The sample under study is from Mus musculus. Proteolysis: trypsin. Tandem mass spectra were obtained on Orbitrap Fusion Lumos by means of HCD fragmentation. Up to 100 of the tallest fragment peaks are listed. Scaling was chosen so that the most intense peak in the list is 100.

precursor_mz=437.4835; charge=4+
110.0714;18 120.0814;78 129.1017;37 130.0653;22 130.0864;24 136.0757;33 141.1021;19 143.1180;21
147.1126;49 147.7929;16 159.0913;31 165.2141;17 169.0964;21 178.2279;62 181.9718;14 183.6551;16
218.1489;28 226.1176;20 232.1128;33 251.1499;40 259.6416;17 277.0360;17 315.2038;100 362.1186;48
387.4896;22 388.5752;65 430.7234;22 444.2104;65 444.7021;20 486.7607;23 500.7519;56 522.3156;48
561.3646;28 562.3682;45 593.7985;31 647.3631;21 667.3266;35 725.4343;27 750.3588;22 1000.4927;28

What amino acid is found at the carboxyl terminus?
Lysine (K)

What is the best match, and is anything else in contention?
{"IHQQNEHLWFVPAK": "99%"}

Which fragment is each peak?
Imm-H at 110.0714; Imm-F at 120.0814; y1-H2O at 129.1017; y1-NH3 at 130.0864; int PA-CO at 141.1021; y1 at 147.1126; Imm-W at 159.0913; int PA at 169.0964; y2 at 218.1489; b2 at 251.1499; y3 at 315.2038; b7 2+ at 444.2104; b8 2+ at 500.7519; b9 2+ at 593.7985; b10 2+ at 667.3266; b6 at 750.3588; b8 at 1000.4927

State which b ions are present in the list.
b2, b6, b7, b8, b9 and b10.